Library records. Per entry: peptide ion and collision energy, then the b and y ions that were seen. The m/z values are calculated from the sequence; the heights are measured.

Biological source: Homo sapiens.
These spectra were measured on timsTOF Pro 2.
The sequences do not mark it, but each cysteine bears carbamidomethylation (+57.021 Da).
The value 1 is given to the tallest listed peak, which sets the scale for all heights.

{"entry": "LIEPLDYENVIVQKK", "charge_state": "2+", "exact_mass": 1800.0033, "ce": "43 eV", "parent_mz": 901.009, "mz": [227.175,275.208,356.218,403.266,453.271,502.335,566.355,615.419,681.382,714.487,828.530,844.445,957.573,1087.531,1120.636,1235.663,1299.683,1348.747,1398.751,1445.800,1574.842], "height": [0.57,0.44,0.24,0.73,0.21,0.74,0.21,1.00,0.11,0.10,0.20,0.13,0.12,0.22,0.72,0.22,0.23,0.10,0.10,0.21,0.30], "assignment": ["b2","y2","b3","y3","b4","y4","b5","y5","b6","y6","y7","b7","y8","b9","y9","y10","b11","y11","b12","y12","y13"]}

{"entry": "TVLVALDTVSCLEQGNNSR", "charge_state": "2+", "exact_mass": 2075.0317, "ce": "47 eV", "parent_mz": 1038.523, "mz": [201.123,314.207,376.194,413.276,547.258,804.359,917.444,1077.474,1164.506,1263.575,1479.649,1592.733], "height": [0.59,0.31,0.15,0.31,0.44,0.71,0.43,0.49,1.00,0.37,0.29,0.15], "assignment": ["b2","b3","y3","b4","y5","y7","y8","y9","y10","y11","y13","y14"]}

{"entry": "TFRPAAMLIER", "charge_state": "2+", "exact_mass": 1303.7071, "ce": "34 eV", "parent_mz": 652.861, "mz": [405.224,573.314,644.352,661.370,732.407,775.392,803.444,888.476,900.497,1001.560,1130.603], "height": [1.00,0.39,0.64,0.18,0.59,0.38,0.18,0.34,0.74,0.16,0.41], "assignment": ["b3","b5","b6","y5","y6","b7","y7","b8","y8","b9","b10"]}

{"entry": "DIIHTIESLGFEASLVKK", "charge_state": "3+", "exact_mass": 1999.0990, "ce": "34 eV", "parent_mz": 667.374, "mz": [275.208,374.276,479.261,546.327,574.392,580.309,589.843,645.429,693.393,774.472,822.436,829.959,886.501,909.468,921.540,978.562,1079.573,1091.646], "height": [0.49,0.36,0.18,1.00,0.95,0.85,0.43,1.00,0.51,0.84,0.41,0.97,0.90,0.16,0.20,0.62,0.33,0.61], "assignment": ["y2","y3","b4","y10^2","y5","b5","y11^2","y6","b6","y7","b7","y15^2","y16^2","b8","y8","y9","b10","y10"]}

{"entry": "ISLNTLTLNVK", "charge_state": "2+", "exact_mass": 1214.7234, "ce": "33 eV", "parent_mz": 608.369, "mz": [246.181,360.224,428.250,473.308,529.298,574.356,642.382,687.440,788.488,902.531,1015.615,1102.647], "height": [0.41,0.17,0.99,0.44,0.23,0.51,0.09,1.00,0.54,0.89,0.50,0.29], "assignment": ["y2","y3","b4","y4","b5","y5","b6","y6","y7","y8","y9","y10"]}

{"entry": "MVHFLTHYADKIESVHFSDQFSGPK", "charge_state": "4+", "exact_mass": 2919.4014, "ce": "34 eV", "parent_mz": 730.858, "mz": [231.116,244.166,368.175,388.219,433.721,506.740,515.244,515.252,550.771,575.270,624.804,628.328,663.346,668.320,672.332,729.375,732.841,778.373,789.383,853.431,865.405,866.434,886.445,910.944,946.463,1012.473,1027.995,1028.509,1096.524,1100.535,1129.539,1147.048,1149.532,1215.562,1335.633], "height": [0.36,0.27,0.29,0.27,0.58,0.21,0.19,0.18,0.44,0.52,0.21,0.47,0.21,0.33,0.37,0.17,0.16,0.18,0.37,0.30,0.33,0.08,0.41,0.47,0.37,1.00,0.28,0.33,0.20,0.10,0.07,0.36,0.28,0.27,0.27], "assignment": ["b2","y2","b3","y4","b7^2","y9^2","b4","b8^2","b9^2","y10^2","y11^2","b5","y6","y12^2","b11^2","b6","y13^2","y7","y14^2","y15^2","y8","b7","b15^2","y16^2","y17^2","y9","y18^2","b17^2","y19^2","b9","b19^2","y20^2","y10","b10","y12"]}